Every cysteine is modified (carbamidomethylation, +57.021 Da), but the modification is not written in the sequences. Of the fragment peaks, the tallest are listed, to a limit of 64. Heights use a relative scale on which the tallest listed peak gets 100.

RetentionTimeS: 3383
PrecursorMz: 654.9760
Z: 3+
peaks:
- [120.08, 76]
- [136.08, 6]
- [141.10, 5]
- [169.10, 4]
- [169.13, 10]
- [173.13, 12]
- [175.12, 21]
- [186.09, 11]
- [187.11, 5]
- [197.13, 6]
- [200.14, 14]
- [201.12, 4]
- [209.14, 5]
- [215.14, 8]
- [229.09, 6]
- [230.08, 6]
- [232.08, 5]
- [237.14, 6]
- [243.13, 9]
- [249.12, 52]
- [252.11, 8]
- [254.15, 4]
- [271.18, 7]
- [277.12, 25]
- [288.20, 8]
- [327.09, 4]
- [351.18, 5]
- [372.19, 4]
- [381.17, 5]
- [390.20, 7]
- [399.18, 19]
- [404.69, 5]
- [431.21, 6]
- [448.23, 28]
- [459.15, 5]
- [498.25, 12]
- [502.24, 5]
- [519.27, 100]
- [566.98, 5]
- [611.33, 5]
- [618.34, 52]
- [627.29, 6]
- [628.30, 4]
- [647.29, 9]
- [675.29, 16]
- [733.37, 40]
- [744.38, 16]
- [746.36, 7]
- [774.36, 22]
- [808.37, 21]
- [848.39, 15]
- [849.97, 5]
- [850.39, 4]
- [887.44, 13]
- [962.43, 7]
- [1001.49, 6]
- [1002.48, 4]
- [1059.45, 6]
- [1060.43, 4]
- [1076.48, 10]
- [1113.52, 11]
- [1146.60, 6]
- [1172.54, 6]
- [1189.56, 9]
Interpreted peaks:
ion	m/z
imm(F)	120.08
y1+	175.12
internal HV-CO	209.14
internal NN	229.09
internal ND	230.08
internal AC	232.08
internal HV	237.14
a2+	249.12
internal NH	252.11
y2-NH3+	271.18
b2+	277.12
y2+	288.20
internal NHV	351.18
internal FNH	399.18
y3-NH3+	431.21
y3+	448.23
internal NNDD	459.15
internal FNHV	498.25
y4-NH3+	502.24
y4+	519.27
y5+	618.34
a5+	647.29
b5+	675.29
y6+	733.37
a6+	746.36
b6+	774.36
y7+	848.39
b7+	887.44
y8+	962.43
b8+	1001.49
b8+ isotope	1002.48
y9-NH3+	1059.45
y9-NH3+ isotope	1060.43
y9+	1076.48
y10-NH3+	1172.54
y10+	1189.56
Suggested sequence: FEFNHVINNDDVACLR - 99%
Modifications: only the fixed ones; Molecular formula: C85H127N25O27S; Calculated monoisotopic mass: 1961.9054 Da; Matched intensity: 75%; Bond coverage: 12 of 15; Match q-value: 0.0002; Precursor neutral mass: 1961.906 Da

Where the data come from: organism=Mycobacterium tuberculosis TBR27. Membrane fractions pelleted, SDS-PAGE short run, in-gel trypsin digestion; nanoLC on C18 column, 150 min gradient, Q Exactive DDA, HCD. Sample conditions: material: inner membrane domain fraction; medium: Middlebrook 7H9 with OADC. Proteolytic enzyme: trypsin. MS/MS acquired on Q Exactive.